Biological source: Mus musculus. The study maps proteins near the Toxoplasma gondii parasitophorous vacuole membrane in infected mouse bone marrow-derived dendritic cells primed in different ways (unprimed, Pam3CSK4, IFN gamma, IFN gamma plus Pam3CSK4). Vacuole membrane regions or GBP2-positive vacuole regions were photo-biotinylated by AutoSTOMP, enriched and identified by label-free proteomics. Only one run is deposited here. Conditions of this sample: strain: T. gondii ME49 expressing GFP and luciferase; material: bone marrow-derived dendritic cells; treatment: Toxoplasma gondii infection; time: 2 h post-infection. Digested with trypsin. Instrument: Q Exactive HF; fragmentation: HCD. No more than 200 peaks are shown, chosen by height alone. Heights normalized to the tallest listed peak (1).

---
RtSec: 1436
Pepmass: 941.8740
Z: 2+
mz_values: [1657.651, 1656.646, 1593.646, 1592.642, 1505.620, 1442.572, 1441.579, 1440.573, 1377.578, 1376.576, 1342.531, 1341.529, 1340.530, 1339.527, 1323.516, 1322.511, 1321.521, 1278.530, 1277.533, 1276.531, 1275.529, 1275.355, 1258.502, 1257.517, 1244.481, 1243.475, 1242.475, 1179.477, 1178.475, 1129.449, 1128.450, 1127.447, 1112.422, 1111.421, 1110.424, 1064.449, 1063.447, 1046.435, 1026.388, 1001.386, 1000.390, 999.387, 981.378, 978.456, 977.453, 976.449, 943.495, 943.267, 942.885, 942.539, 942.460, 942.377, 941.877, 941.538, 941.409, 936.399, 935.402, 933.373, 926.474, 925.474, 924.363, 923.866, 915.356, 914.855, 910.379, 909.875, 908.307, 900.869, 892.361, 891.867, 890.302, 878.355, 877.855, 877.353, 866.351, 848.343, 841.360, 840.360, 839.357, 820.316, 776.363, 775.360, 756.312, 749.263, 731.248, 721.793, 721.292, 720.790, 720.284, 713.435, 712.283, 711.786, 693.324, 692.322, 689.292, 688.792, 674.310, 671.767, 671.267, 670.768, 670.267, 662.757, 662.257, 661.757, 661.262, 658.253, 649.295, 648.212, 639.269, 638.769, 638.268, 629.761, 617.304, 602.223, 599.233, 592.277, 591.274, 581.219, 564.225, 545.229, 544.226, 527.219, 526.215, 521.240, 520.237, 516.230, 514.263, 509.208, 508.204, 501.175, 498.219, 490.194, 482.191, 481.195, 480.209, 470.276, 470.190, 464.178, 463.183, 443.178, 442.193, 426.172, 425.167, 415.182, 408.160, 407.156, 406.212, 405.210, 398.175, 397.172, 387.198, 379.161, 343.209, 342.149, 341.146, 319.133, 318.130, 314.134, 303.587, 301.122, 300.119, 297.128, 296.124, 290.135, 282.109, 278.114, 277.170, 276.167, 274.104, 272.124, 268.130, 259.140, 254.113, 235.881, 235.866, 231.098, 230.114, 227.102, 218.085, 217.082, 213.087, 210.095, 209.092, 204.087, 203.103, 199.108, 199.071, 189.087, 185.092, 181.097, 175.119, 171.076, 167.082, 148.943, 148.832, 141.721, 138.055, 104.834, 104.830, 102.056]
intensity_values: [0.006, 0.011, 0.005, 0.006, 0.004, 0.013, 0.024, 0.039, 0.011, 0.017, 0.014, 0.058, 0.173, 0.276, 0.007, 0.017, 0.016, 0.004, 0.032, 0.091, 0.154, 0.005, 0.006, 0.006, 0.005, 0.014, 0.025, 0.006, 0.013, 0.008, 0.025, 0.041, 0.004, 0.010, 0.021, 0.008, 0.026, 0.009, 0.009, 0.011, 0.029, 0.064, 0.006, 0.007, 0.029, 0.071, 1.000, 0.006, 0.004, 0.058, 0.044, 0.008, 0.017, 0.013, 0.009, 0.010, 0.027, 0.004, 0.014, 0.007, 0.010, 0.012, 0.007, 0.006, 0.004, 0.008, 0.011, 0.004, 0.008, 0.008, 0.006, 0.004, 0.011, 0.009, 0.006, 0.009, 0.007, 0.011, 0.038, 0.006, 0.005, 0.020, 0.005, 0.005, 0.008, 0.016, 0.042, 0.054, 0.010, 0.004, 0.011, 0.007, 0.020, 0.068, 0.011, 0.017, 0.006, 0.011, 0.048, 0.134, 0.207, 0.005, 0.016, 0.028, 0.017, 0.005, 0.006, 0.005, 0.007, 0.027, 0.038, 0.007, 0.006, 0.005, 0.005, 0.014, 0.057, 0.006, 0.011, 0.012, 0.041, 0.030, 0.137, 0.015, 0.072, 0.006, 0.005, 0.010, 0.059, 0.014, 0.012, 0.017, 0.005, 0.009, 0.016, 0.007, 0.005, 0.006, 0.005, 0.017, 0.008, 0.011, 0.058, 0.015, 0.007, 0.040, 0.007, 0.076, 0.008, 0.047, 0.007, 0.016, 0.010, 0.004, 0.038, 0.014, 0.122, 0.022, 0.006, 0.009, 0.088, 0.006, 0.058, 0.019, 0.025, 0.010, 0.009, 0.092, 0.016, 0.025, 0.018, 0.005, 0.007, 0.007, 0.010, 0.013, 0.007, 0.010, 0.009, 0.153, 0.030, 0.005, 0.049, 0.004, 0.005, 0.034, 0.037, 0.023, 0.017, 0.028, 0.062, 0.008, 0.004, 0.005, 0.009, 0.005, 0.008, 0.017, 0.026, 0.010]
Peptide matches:
1. EPSETPDQC(+57.02)M(+15.99)TADETR	firm
PTMs: carbamidomethylation on C9 and oxidation on M10
Elemental formula: C72H115N21O34S2
Mass error: -1.2 ppm
Explained intensity: 65%
Bond coverage: 15 of 15
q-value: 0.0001
Species: Mus musculus
Residues the ladder does not order: none
Peak labels: a1 = 102.056 | int(PS-H2O) = 167.082 | y1 = 175.119 | int(PS) = 185.092 | int(SE-CO) = 189.087 | int(SE-H2O) = 199.071 | a2 = 199.108 | int(ET-CO) = 203.103 | b2-H2O = 209.092 | b2-H2O 13C = 210.095 | int(PD) = 213.087 | int(SE) = 217.082 | int(SE) 13C = 218.085 | b2 = 227.102 | int(ET) = 231.098 | y2-NH3 = 259.140 | y2 = 276.167 | y2 13C = 277.170 | b3-H2O = 296.124 | b3-H2O 13C = 297.128 | int(SET-H2O) = 300.119 | int(SET-H2O) 13C = 301.122 | b3 = 314.134 | int(SET) = 318.130 | int(SET) 13C = 319.133 | int(PDQ) = 341.146 | int(PDQ) 13C = 342.149 | y3-H2O = 387.198 | y3 = 405.210 | y3 13C = 406.212 | a4 = 415.182 | b4-H2O = 425.167 | b4-H2O 13C = 426.172 | int(TPDQ) = 442.193 | b4 = 443.178 | int(PDQC(+57.02)) = 501.175 | a5 = 516.230 | y4 = 520.237 | y4 13C = 521.240 | b5-H2O = 526.215 | b5-H2O 13C = 527.219 | b5 = 544.226 | b5 13C = 545.229 | y9++ = 564.225 | y5 = 591.274 | y5 13C = 592.277 | y11-CH4SO++ = 638.268 | y11-CH4SO++ 13C = 638.769 | y11-CH4SO++ 13C2 = 639.269 | int(PDQC(+57.02)M(+15.99)) = 648.212 | y11-H2O++ = 661.262 | y11-NH3++ = 661.757 | y11-NH3++ 13C = 662.257 | y11-NH3++ 13C2 = 662.757 | y11++ = 670.267 | y11++ 13C = 670.768 | y11++ 13C2 = 671.267 | y11++ 13C3 = 671.767 | y6-H2O = 674.310 | y12-CH4SO++ = 688.792 | y12-CH4SO++ 13C = 689.292 | y6 = 692.322 | y6 13C = 693.324 | y12-H2O++ = 711.786 | y12-NH3++ = 712.283 | y12++ = 720.790 | y12++ 13C = 721.292 | y12++ 13C2 = 721.793 | int(PDQC(+57.02)M(+15.99)T) = 749.263 | b7 = 756.312 | y7-CH4SO = 775.360 | y7-CH4SO 13C = 776.363 | y14-NH3++ = 820.316 | y7 = 839.357 | y7 13C = 840.360 | y7 13C2 = 841.360 | b8-H2O = 866.351 | y15++ = 877.353 | y15++ 13C = 877.855 | y15++ 13C2 = 878.355 | p-CH4SO++ = 909.875 | p-CH4SO++ 13C = 910.379 | p++ = 941.877 | p++ 13C = 942.377 | p++ 13C2 = 942.885 | y8-H2O = 981.378 | y8 = 999.387 | y8 13C = 1000.390 | y8 13C2 = 1001.386 | b9-H2O = 1026.388 | y9-CH4SO = 1063.447 | y9-CH4SO 13C = 1064.449 | y9-NH3 = 1110.424 | y9-NH3 13C = 1111.421 | y9-NH3 13C2 = 1112.422 | y9 = 1127.447 | y9 13C = 1128.450 | y9 13C2 = 1129.449 | y10-CH4SO = 1178.475 | y10-CH4SO 13C = 1179.477 | y10 = 1242.475 | y10 13C = 1243.475 | y10 13C2 = 1244.481 | y11-CH4SO = 1275.529 | y11-CH4SO 13C = 1276.531 | y11-CH4SO 13C2 = 1277.533 | y11-CH4SO 13C3 = 1278.530 | y11-H2O = 1321.521 | y11-NH3 = 1322.511 | y11-NH3 13C = 1323.516 | y11 = 1339.527 | y11 13C = 1340.530 | y11 13C2 = 1341.529 | y11 13C3 = 1342.531 | y12-CH4SO = 1376.576 | y12-CH4SO 13C = 1377.578 | y12 = 1440.573 | y12 13C = 1441.579 | y12 13C2 = 1442.572 | y13-CH4SO = 1505.620 | y14-CH4SO = 1592.642 | y14-CH4SO 13C = 1593.646 | y14 = 1656.646 | y14 13C = 1657.651